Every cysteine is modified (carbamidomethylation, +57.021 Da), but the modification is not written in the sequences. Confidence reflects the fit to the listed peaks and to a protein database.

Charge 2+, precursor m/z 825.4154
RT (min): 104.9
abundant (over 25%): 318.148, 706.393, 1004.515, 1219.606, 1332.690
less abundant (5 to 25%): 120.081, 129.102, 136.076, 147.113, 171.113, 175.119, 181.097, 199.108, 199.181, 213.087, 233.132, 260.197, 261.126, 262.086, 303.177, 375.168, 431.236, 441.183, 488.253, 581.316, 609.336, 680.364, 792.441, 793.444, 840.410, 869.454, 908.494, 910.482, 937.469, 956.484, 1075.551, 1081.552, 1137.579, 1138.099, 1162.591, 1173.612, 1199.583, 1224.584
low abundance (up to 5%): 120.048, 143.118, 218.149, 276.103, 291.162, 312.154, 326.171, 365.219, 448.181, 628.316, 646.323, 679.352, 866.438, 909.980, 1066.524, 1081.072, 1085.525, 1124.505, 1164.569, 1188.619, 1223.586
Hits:
1. GLM[Oxidation]LGSAPDTFLGAAGR (confidence 99%)
Modified residues: oxidation on M3
Chemical formula: C71H116N20O23S
Calculated mass: 1648.8243 Da
Bonds covered: 10 of 16
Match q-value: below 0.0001
Order taken from the database: G1-L2, P8-D9, T10-L12, G13-A14, A15-G16
Fragment ions: [(1004.515, "y10"), (1219.606, "b12"), (318.148, "b3"), (1332.690, "y14"), (1162.591, "y12"), (1075.551, "y11"), (171.113, "b2"), (431.236, "b4"), (792.441, "y8"), (261.126, "int(LM[Oxidation])"), (175.119, "y1"), (303.177, "y3"), (120.081, "imm. F"), (213.087, "int(PD)"), (488.253, "b5"), (233.132, "int(LM[Oxidation]-CO)"), (646.323, "b7"), (628.316, "b7-H2O"), (143.118, "a2")]

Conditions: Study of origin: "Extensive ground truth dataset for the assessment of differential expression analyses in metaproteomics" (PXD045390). Protease: trypsin. The mass spectrometer used was Orbitrap Exploris 480, with HCD as the fragmentation method.